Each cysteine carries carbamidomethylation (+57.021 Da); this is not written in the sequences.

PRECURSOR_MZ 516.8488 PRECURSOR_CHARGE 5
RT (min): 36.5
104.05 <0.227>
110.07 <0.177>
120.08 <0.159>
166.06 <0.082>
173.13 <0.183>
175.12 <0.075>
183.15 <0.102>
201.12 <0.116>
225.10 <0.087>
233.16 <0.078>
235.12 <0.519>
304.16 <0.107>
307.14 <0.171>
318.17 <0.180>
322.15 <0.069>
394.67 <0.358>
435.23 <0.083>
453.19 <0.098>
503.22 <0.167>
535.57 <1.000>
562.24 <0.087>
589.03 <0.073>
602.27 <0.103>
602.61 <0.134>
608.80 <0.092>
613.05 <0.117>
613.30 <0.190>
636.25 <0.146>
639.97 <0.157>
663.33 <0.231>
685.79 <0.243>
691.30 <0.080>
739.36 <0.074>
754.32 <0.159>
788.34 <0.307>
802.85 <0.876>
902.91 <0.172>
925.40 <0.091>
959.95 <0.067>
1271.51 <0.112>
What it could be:
  MPHSPLISIPHVWCHPEEEER - almost certain
Chemical formula: C114H170N32O33S2
Precursor mass error: +1.0 ppm
Explained intensity: 82%
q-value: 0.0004
Residues the ladder does not order: M1-S4, P5-L6, S8-I9, W13-C14
Interpreted peaks:
104.05 <0.227> (immonium M)
110.07 <0.177> (immonium H)
120.08 <0.159> (?)
166.06 <0.082> (?)
173.13 <0.183> (int. IS-CO)
175.12 <0.075> (y1)
183.15 <0.102> (?)
201.12 <0.116> (int. IS)
225.10 <0.087> (int. HS)
233.16 <0.078> (?)
235.12 <0.519> (int. PH)
304.16 <0.107> (y2)
307.14 <0.171> (?)
318.17 <0.180> (?)
322.15 <0.069> (int. PHS)
394.67 <0.358> (y6^2)
435.23 <0.083> (int. HSPL)
453.19 <0.098> (b4)
503.22 <0.167> (y11^3)
535.57 <1.000> (y12^3)
562.24 <0.087> (y4)
589.03 <0.073> (?)
602.27 <0.103> (y14^3)
602.61 <0.134> (y14^3 M+1)
608.80 <0.092> (?)
613.05 <0.117> (?)
613.30 <0.190> (?)
636.25 <0.146> (y9^2)
639.97 <0.157> (y15^3)
663.33 <0.231> (b6)
685.79 <0.243> (y10^2)
691.30 <0.080> (y5)
739.36 <0.074> (?)
754.32 <0.159> (y11^2)
788.34 <0.307> (y6)
802.85 <0.876> (y12^2)
902.91 <0.172> (y14^2)
925.40 <0.091> (y7)
959.95 <0.067> (?)
1271.51 <0.112> (y9)

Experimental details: Spectra were recorded on Orbitrap Fusion ETD using HCD fragmentation. Sample: chemically synthesised peptides.